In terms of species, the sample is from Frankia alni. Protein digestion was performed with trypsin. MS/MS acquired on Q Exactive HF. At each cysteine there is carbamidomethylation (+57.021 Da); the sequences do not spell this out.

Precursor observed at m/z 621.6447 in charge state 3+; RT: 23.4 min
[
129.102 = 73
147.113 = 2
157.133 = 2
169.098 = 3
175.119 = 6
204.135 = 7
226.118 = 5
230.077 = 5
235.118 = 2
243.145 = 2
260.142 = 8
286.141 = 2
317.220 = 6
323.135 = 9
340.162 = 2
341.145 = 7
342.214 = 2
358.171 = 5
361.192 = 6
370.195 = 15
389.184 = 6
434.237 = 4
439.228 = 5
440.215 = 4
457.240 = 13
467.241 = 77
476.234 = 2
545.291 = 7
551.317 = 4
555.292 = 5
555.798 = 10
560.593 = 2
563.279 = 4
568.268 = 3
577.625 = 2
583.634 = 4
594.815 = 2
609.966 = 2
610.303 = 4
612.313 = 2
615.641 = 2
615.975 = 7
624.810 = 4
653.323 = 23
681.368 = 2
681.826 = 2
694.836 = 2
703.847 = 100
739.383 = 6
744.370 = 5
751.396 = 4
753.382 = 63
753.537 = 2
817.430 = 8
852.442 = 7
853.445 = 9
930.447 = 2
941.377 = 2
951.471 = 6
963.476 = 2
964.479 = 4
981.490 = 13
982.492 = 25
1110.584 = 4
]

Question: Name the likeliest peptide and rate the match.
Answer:
1) DNKVTGISDVRDETSAR - 99%

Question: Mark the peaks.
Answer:
- 175.119: y1
- 434.237: y4
- 563.279: y5
- 467.241: y8++
- 568.268: y10++
- 624.810: y11++
- 653.323: y12++
- 703.847: y13++
- 753.382: y14++
- 817.430: y15++
- 545.291: y15+++
- 230.077: b2
- 358.171: b3
- 457.240: b4
- 930.447: b9
- 694.836: y13-H2O++
- 744.370: y14-H2O++
- 340.162: b3-H2O
- 341.145: b3-NH3
- 439.228: b4-H2O
- 440.215: b4-NH3
- 615.641: precursor-H2O+++
- 615.975: precursor-NH3+++
- 243.145: int(NK)
- 342.214: int(NKV)